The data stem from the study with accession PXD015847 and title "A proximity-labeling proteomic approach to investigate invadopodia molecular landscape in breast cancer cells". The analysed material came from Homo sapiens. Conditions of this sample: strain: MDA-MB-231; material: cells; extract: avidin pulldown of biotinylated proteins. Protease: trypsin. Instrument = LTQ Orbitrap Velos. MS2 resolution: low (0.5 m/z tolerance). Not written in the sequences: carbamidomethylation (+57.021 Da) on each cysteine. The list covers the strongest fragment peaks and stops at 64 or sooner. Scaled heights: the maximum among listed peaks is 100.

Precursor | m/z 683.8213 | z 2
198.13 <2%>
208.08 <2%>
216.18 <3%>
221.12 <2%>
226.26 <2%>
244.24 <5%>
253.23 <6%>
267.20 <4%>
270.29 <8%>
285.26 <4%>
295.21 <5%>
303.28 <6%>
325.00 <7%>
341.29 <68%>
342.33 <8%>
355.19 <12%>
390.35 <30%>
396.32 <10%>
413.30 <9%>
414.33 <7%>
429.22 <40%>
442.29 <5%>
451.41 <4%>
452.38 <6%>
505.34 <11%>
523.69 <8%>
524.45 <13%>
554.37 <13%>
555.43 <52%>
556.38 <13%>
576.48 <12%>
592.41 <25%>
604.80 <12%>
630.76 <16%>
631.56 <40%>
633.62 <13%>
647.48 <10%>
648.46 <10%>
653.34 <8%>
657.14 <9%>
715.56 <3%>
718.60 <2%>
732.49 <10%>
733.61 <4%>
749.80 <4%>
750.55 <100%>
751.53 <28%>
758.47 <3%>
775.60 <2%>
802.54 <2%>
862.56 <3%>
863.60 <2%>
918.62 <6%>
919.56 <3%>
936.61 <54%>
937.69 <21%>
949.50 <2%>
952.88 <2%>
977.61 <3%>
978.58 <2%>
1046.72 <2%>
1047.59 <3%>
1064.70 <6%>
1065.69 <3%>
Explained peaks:
| m/z | ion |
|---|---|
| 390.35 | y3 |
| 505.34 | y4 |
| 592.41 | y5 |
| 750.55 | y7 |
| 936.61 | y8 |
| 576.48 | y10++ |
| 604.80 | y11++ |
| 633.62 | y12++ |
| 216.18 | b3 |
| 862.56 | b9 |
| 977.61 | b10 |
| 732.49 | y7-H2O |
| 918.62 | y8-H2O |
| 198.13 | b3-H2O |
| 413.30 | b5-H2O |
| 758.47 | b8-NH3 |
| 733.61 | y7-H2O iso1 |
| 751.53 | y7 iso1 |
| 937.69 | y8 iso1 |
| 978.58 | b10 iso1 |
Best hit: TGGSQWASSDSKR
Reliability: 99%
Lower-ranked matches: none in contention
Monoisotopic mass: 1365.6273 Da
Precursor mass error: +0.5 ppm
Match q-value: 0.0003
Protein's organism: Homo sapiens
Precursor neutral mass: 1365.628 Da
Order taken from the database: S4-Q5, A7-S8, S11-R13